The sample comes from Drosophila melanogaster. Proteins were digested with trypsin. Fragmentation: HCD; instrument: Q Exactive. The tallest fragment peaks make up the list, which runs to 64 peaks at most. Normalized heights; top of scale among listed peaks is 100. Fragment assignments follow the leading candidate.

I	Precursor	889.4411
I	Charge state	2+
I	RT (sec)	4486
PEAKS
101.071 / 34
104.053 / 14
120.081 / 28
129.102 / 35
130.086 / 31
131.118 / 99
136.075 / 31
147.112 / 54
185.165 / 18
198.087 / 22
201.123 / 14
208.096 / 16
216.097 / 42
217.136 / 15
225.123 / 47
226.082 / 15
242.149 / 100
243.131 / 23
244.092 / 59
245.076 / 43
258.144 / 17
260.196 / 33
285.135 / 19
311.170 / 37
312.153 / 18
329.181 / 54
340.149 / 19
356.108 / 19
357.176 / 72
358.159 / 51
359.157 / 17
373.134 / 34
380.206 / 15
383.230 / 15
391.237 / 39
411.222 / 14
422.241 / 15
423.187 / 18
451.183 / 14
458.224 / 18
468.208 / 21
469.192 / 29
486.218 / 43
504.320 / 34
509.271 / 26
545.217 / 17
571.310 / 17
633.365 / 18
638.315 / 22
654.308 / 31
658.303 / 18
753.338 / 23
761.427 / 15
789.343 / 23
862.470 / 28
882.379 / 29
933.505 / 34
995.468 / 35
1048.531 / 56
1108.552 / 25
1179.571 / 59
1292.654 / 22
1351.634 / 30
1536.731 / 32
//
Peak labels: [(242.149, "b2"), (357.176, "b3"), (244.092, "int. QD"), (1179.571, "y10"), (1048.531, "y9"), (147.112, "y1"), (329.181, "a3"), (358.159, "int. DEL"), (225.123, "b2-NH3"), (486.218, "b4"), (245.076, "int. DE"), (216.097, "int. QD-CO"), (391.237, "y3"), (129.102, "y1-H2O"), (373.134, "int. QDE"), (504.320, "y4"), (101.071, "imm Q"), (933.505, "y8"), (260.196, "y2"), (1536.731, "y13"), (130.086, "y1-NH3"), (469.192, "b4-NH3"), (862.470, "y7"), (243.131, "int. EL"), (638.315, "y11-NH3^2"), (1292.654, "y11"), (468.208, "b4-H2O"), (340.149, "b3-NH3"), (633.365, "y5"), (458.224, "a4"), (359.157, "int. TQE"), (761.427, "y6"), (104.053, "imm M")]
First choice: LQDELMDATQELMIK
Estimated confidence: very high, 99%
Alternatives: none found
Mods: none
Molecular formula: C75H128N18O27S2
Cleavages seen: 13 of 14
Order not fixed by the main ion series: L1-Q2